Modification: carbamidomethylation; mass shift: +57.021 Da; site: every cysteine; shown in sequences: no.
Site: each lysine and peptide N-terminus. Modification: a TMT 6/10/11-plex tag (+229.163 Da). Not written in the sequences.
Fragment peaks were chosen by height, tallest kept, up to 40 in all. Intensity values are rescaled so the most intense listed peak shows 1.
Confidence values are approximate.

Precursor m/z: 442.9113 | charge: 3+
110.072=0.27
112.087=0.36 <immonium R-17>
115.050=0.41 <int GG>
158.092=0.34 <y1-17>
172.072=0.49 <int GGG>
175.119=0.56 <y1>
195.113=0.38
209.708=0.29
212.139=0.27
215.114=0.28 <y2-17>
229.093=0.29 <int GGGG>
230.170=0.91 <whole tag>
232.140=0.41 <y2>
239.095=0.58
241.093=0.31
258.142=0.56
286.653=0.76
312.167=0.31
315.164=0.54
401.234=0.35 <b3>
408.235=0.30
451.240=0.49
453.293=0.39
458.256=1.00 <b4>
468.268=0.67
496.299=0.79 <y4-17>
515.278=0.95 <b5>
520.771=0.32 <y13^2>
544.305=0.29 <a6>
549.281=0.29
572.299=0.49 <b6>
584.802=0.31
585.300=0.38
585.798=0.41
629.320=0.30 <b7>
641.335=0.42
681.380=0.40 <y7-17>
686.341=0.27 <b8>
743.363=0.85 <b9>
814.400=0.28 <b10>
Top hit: GGGGGGGGGAPR[Dimethyl]GR
How sure: 85%
Other candidates: none in contention
PTMs: dimethylation on R12
Elemental formula: C50[13C]4H92N21[15N]O17
Matched intensity: 57%
Backbone bonds with an ion: 11 of 13
From protein: Serine/arginine-rich splicing factor 1 (SRSF1, Q07955)
Position in protein: 98-111
Neutral mass: 1325.712 Da

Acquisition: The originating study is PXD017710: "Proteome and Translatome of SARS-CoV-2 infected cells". The material is from Homo sapiens. Experimental condition: run type: fraction series; material: cells; fraction: 3. Peptides were generated by digestion with trypsin. The mass spectrometer used was Q Exactive HF, with HCD as the fragmentation method.